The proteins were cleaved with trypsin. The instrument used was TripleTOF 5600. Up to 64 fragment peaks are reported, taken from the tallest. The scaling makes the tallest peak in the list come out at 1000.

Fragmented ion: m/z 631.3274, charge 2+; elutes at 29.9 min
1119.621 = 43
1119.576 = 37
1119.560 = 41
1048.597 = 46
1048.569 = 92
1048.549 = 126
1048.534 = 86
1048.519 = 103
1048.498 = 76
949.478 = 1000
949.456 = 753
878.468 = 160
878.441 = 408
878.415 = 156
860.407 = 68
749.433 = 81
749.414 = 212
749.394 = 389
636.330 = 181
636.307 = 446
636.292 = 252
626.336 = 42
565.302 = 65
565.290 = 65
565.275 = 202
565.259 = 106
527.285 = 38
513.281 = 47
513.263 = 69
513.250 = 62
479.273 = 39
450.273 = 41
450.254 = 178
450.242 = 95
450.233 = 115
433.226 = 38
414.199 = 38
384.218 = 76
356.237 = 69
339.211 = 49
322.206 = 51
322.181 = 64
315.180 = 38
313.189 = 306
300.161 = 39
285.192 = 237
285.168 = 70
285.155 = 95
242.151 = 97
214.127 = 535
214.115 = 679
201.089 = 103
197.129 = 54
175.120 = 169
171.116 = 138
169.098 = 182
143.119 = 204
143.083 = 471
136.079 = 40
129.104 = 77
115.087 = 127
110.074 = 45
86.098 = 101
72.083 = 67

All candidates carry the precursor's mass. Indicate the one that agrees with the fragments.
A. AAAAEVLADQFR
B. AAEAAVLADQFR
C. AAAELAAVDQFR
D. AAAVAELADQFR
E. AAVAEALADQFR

The peptide is AAAVAELADQFR (D).

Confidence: 99%
Ions assigned:
- 175.120: y1
- 322.181: y2
- 450.242: y3
- 565.275: y4
- 636.307: y5
- 749.394: y6
- 878.441: y7
- 949.478: y8
- 1048.549: y9
- 1119.576: y10
- 143.083: b2
- 214.115: b3
- 313.189: b4
- 384.218: b5
- 513.263: b6
- 433.226: y3-17
- 115.087: a2
- 285.192: a4
- 201.089: AE internal
- 242.151: AAV internal
- 72.083: V immonium
- 86.098: L/I immonium